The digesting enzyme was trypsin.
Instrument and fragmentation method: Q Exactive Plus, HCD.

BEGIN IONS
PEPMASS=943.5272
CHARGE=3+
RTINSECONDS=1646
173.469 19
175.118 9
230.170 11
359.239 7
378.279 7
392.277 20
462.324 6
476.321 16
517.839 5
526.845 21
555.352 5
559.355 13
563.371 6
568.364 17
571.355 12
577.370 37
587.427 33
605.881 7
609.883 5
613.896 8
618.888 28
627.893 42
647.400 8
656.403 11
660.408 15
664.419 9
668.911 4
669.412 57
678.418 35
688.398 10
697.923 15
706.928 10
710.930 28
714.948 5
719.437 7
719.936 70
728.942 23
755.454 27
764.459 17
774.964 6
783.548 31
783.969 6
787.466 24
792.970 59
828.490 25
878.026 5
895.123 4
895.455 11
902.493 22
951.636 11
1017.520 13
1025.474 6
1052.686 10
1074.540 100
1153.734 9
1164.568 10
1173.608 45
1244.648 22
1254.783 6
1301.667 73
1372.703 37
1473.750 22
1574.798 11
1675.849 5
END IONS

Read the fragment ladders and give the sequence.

The precursor is at m/z 943.5272, its charge is 3+, and its neutral mass is 2827.560 Da.

Series: y; read from: C-terminus; start: water plus a proton (19.018):
y1 175.118: +156.100 = R
y3 359.239: +184.121 = a gap consistent with A + L/I
y5 559.355: +200.116 = a gap consistent with L/I + S, or T + V
y6 688.398: +129.043 = E
y7 787.466: +99.068 = V
y8 902.493: +115.027 = D
y9 1017.520: +115.027 = D
y10 1074.540: +57.020 = G
y11 1173.608: +99.068 = V
y12 1244.648: +71.040 = A
y13 1301.667: +57.019 = G
y14 1372.703: +71.036 = A
y15 1473.750: +101.047 = T
y16 1574.798: +101.048 = T
y17 1675.849: +101.051 = T
Subtracting the last y ion from MH+: 1152.72 = an unresolved gap

b series read N-terminus first; origin at a proton (1.007):
b1 587.427: +586.420 = K(+229.16) with the terminal +229.16
b3 783.548: +196.121 = a gap consistent with P + V
b5 951.636: +168.088 = a gap consistent with A + P
b6 1052.686: +101.050 = T
b7 1153.734: +101.048 = T
b8 1254.783: +101.049 = T

These steps get as far as [+229.1629]-K[+229.1629]<gap 196.121><gap 168.088>TTTTTAGAVGDDVE<gap 200.116><gap 184.121>R, leaving the gaps open.

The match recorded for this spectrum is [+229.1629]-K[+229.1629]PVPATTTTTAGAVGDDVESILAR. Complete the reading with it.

Gap 196.121 -> PV (196.121)
Gap 168.088 -> PA (168.090)
Gap 200.116 -> SI (200.116)
Gap 184.121 -> LA (184.121)
Calculated mass 2827.570 Da; observed 2827.560 Da.

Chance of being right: 99%
Matched peaks:
* 1074.540 = y10
* 1301.667 = y13
* 719.936 = b10-H2O^2
* 792.970 = b12^2
* 669.412 = b9-H2O^2
* 1173.608 = y11
* 627.893 = b8^2
* 1372.703 = y14
* 577.370 = b7^2
* 678.418 = b9^2
* 587.427 = b1
* 783.548 = b3
* 618.888 = b8-H2O^2
* 755.454 = b11-H2O^2
* 828.490 = b13^2
* 787.466 = y7
* 728.942 = b10^2
* 1244.648 = y12
* 902.493 = y8
* 1473.750 = y15
* 526.845 = b6^2
* 392.277 = b3^2
* 568.364 = b7-H2O^2
* 764.459 = b11^2
* 476.321 = b5^2
* 1017.520 = y9
* 559.355 = y5
* 230.170 = tag ion
* 951.636 = b5
* 1574.798 = y16
* 1052.686 = b6
* 688.398 = y6
* 175.118 = y1
* 1153.734 = b7
* 359.239 = y3
* 1254.783 = b8
* 783.969 = b12-H2O^2
* 878.026 = b14^2
* 1675.849 = y17
* 517.839 = b6-H2O^2